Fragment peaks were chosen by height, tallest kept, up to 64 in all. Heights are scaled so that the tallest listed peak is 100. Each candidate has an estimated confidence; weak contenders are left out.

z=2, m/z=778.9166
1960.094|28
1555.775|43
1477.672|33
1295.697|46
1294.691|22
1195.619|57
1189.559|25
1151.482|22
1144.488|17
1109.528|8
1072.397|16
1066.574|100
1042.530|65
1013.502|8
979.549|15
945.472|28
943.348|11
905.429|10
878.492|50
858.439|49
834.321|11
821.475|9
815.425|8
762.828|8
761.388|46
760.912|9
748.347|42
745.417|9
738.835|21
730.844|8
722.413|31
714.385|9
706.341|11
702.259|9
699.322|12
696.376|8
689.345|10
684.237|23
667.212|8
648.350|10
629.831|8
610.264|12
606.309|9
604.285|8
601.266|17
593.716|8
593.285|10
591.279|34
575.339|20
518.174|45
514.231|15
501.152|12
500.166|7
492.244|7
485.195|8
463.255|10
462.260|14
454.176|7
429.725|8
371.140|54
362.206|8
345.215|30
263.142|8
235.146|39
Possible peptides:
1) YVVESTGVFLSVEK: 0.99
PTMs: none
Explained intensity: 28%
Cleavages seen: 9 of 13
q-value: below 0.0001
Observed mass: 1555.819 Da
Stretches of unproven order: Y1-V2, S11-K14
Matched peaks: a2+ 235.146 | b2+ 263.142 | b3+ 362.206 | y4+ 462.260 | y5+ 575.339 | y6+ 722.413 | y7+ 821.475 | y8+ 878.492 | y9+ 979.549 | y10+ 1066.574 | y11+ 1195.619 | y12+ 1294.691

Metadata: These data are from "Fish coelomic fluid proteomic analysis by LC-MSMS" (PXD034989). The proteins had been digested by trypsin. The mass spectrometer used for acquisition was timsTOF Pro.